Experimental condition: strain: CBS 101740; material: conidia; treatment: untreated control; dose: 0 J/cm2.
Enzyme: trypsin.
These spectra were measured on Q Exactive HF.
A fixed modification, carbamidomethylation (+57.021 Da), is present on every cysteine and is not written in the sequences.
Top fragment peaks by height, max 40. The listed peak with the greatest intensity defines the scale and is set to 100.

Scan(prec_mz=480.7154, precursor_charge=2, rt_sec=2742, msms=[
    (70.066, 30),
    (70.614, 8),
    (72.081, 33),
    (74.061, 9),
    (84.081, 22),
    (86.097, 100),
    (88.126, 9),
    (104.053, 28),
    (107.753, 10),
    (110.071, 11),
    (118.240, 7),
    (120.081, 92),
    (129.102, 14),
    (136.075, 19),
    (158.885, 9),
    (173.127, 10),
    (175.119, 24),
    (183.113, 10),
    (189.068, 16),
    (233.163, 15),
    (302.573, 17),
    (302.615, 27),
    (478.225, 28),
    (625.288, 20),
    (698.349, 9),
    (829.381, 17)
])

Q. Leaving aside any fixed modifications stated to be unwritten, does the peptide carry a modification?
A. No modification to report.

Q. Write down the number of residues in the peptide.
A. It contains 8 residues.

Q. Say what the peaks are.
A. 175.119 = y1 +R, 478.225 = y4 +STD, 625.288 = y5 +F, 829.381 = y7 +GF, 189.068 = b2 +MG, 74.061 = Imm-T, 104.053 = Imm-M, 120.081 = Imm-F

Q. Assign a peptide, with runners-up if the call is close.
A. {"MGFFSTDR": "near certain"}

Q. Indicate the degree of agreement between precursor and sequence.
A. The mass error is -0.9 ppm, as the calculated m/z is 480.7158.

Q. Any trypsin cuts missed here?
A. Count: 0.

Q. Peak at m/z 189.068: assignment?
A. The ion b2 gives the peak at m/z 189.068; it corresponds to the first 2 residues (MG), charge 1+.